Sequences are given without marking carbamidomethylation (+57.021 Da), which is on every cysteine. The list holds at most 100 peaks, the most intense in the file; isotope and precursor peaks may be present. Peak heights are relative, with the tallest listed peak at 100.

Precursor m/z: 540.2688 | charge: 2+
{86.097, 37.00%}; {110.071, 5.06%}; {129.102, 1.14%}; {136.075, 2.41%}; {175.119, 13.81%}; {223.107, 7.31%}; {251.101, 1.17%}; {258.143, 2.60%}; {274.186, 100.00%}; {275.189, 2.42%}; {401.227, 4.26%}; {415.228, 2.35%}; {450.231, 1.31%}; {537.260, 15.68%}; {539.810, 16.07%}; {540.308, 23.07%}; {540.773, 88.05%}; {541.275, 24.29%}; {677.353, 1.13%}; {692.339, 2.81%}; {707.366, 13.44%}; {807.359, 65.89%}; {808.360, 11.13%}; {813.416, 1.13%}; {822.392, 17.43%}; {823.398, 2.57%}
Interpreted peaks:
mz,ion
175.119,y1
450.231,y4
537.260,y5
707.366,y7
822.392,y8
258.143,b3
86.097,imm(L/I)
823.398,y8 isotope
Proposed sequence: SGLDGLSSSTR
Match probability: 0.99
Other possibilities: none
Formula: C42H74N14O19
Monoisotopic mass: 1078.5255 Da
Bonds covered: 5 of 10
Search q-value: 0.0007
Source protein: Methyl-accepting chemotaxis transducer (PP_4888, Q88DD9)
Taxon: Pseudomonas putida

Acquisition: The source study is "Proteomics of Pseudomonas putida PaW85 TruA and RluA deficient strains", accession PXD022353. Derived from Pseudomonas putida KT2440. The sample: strain: PaW85 (KT2440 isogenic); material: whole cells; genotype: rluA deletion; medium: M9 glucose + casamino acids; time: mid-log phase. The peptides result from digestion with trypsin. Spectrometer: LTQ Orbitrap XL.